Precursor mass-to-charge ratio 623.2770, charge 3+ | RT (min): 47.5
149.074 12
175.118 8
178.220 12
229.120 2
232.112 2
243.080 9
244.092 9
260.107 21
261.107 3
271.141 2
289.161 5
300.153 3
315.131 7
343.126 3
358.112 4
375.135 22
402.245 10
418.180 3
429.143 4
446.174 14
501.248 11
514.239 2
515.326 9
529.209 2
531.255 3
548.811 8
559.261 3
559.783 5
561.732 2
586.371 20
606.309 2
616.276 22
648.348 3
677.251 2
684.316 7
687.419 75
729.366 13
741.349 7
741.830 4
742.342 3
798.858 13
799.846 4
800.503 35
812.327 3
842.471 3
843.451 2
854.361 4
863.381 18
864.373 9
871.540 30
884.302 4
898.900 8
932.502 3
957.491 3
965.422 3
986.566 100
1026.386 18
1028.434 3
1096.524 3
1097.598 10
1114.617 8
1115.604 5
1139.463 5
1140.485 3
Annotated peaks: 175.118 [y1 +R], 501.248 [y3 +YY], 616.276 [y4 +D], 729.366 [y5 +I], 684.316 [y11++], 741.349 [y12++ +N], 798.858 [y13++ +D], 863.381 [y14++ +E], 898.900 [y15++ +A], 1026.386 [b10], 1139.463 [b11 +L], 854.361 [y14-H2O++], 429.143 [GYAD(+21.98) internal]
First choice: AAEDNPGYADLIDYYR with a sodium ion in place of a proton (+21.982 Da); the site is not settled
Reliability: strong

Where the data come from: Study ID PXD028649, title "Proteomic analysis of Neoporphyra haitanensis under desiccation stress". Source species: Pyropia haitanensis. Sample conditions: material: thalli; treatment: hydrated (control). Proteolysis was carried out with trypsin. These are HCD spectra acquired on Orbitrap Fusion Lumos.